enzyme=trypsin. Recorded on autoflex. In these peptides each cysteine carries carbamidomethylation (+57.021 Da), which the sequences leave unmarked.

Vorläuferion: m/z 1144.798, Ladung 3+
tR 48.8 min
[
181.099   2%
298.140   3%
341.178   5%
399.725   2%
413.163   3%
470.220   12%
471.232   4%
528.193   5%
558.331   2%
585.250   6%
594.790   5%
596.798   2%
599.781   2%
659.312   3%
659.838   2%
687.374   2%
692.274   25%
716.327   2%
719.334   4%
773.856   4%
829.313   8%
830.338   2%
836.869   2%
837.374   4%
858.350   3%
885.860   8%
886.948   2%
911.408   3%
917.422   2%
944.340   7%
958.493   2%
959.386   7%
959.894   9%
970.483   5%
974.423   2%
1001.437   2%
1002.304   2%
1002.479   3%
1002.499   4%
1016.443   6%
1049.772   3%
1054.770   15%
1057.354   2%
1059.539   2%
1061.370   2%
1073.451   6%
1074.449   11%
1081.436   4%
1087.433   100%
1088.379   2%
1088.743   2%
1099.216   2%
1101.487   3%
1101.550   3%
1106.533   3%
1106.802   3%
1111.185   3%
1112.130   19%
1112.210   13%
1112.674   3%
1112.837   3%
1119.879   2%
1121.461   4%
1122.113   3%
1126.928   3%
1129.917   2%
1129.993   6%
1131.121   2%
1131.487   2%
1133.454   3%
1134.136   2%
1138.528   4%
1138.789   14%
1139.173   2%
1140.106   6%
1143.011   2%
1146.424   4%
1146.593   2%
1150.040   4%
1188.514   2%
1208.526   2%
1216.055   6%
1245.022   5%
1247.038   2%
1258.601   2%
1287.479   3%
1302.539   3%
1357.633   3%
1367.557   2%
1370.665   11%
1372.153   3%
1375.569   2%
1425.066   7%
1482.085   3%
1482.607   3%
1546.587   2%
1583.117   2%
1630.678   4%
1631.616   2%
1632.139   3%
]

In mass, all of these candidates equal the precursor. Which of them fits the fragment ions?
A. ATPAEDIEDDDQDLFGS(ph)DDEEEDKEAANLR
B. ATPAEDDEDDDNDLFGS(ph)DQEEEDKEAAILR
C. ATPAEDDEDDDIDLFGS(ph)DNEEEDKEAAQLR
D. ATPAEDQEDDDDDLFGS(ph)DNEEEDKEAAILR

Candidate C: ATPAEDDEDDDIDLFGS(ph)DNEEEDKEAAQLR.

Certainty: 99%
Peak annotations:
y28(3+) 1087.433
p-H3PO4(3+) 1112.130
p-H2O(3+) 1138.789
b5 470.220
y16(2+)+i 959.894
b8 829.313
y15(2+) 885.860
y16(2+) 959.386
b9 944.340
b6 585.250
y19(2+) 1129.993
y18(2+) 1073.451
internal-PAEDD 528.193
b4 341.178
y10(2+) 594.790
y21(2+) 1245.022
y13(2+) 773.856
y19-NH3(2+) 1121.461
y20-H3PO4(2+) 1138.528
y28(2+) 1630.678
b12 1287.479
internal-PAED 413.163
y22(2+) 1302.539
y11(2+) 659.312
internal-PAE 298.140
y25(2+) 1482.085
y5 558.331
y9 1059.539
y7-NH3(2+) 399.725
y6 687.374
y26(2+) 1546.587
y15-H3PO4(2+) 836.869
y12(2+) 716.327
y24-H3PO4(2+) 1375.569